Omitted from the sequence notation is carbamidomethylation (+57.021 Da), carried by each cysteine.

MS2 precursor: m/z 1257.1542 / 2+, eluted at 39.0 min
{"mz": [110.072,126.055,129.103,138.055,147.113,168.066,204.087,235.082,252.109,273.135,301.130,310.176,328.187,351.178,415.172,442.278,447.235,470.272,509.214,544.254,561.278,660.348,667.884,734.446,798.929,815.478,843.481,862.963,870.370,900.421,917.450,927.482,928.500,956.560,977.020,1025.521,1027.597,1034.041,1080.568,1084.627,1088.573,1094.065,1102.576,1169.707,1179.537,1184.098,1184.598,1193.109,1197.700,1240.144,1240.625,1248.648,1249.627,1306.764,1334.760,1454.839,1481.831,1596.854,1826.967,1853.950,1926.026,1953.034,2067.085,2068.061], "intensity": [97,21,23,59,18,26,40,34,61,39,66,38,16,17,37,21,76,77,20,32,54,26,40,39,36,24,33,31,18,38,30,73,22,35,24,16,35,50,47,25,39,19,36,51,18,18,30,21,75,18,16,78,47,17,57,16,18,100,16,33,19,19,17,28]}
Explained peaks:
1596.85,b14
110.07,H immonium
1248.65,precursor-NH3++
470.27,b4
447.24,y3
1197.70,b11
927.48,b16++
301.13,internal-HY
252.11,internal-NH
1334.76,b12
561.28,y4
1169.71,a11
1034.04,b18++
667.88,b12++
273.14,internal-HY-CO
310.18,y2
900.42,y7-NH3
415.17,internal-NHY
798.93,b14++
1102.58,b19++
956.56,b8
1027.60,b9
1853.95,b16
843.48,b7
544.25,y4-NH3
862.96,b15++
1184.60,b20++ isotope
917.45,y7
660.35,y5
1084.63,b10
815.48,a7
977.02,b17++
129.10,y1-H2O
442.28,a4
1094.07,b19-NH3++
1953.03,b17
1481.83,b13
1179.54,y9
147.11,y1
1184.10,b20++
2067.09,b18
1306.76,a12
351.18,internal-VNH
1025.52,b18-NH3++
Plausible peptides: {"LAERPYIIAGLHFDQEVNHYK": 0.99}
Modifications: none | Chemical formula: C116H173N31O32 | Calculated monoisotopic mass: 2512.2863 Da | Error: +3.0 ppm | Matched intensity: 76% | Protein: Ethanolamine-phosphate cytidylyltransferase (PCYT2, Q99447) | Organism: Homo sapiens | Measured neutral mass: 2512.294 Da

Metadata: This sample is of Homo sapiens origin. Experimental condition: material: ejaculated spermatozoa. Enzyme: trypsin. MS/MS fragmentation: HCD.